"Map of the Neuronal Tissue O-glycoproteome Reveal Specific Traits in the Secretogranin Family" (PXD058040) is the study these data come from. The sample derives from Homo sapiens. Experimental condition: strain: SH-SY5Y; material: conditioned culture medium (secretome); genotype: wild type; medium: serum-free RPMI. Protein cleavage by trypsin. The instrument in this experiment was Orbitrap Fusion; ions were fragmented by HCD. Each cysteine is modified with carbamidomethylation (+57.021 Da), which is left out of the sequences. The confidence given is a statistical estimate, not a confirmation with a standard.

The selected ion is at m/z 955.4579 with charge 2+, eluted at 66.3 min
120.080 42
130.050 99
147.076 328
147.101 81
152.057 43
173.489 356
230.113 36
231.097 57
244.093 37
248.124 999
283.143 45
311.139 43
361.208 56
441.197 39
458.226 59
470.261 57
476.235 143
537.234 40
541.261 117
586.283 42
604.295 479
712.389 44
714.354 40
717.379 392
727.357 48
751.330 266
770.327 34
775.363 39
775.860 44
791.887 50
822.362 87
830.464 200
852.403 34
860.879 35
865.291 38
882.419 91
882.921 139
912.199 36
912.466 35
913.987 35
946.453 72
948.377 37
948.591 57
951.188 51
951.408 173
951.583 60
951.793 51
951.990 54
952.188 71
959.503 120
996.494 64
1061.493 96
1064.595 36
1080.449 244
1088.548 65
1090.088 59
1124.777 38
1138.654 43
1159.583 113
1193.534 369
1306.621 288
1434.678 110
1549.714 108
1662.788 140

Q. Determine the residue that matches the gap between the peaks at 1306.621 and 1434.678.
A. Measured gap 128.057 versus residue mass 128.059: a match to glutamine (Q).

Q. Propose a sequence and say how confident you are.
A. FYPEDVAEELIQDITQ
Reliability: 0.99
Also possible: n/a

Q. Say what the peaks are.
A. [(147.076, "y1"), (248.124, "y2"), (361.208, "y3"), (476.235, "y4"), (604.295, "y5"), (717.379, "y6"), (830.464, "y7"), (959.503, "y8"), (1088.548, "y9"), (1159.583, "y10"), (311.139, "b2"), (537.234, "b4"), (751.330, "b6"), (822.362, "b7"), (951.408, "b8"), (1080.449, "b9"), (1193.534, "b10"), (1306.621, "b11"), (1434.678, "b12"), (1549.714, "b13"), (1662.788, "b14"), (130.050, "y1-NH3"), (230.113, "y2-H2O"), (231.097, "y2-NH3"), (458.226, "y4-H2O"), (586.283, "y5-H2O"), (283.143, "a2"), (946.453, "prec-H2O++"), (244.093, "internal-QD"), (441.197, "internal-PEDV"), (470.261, "internal-LIQD"), (120.080, "F immonium")]

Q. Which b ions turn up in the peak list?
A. b2, b4, b6, b7, b8, b9, b10, b11, b12, b13 and b14.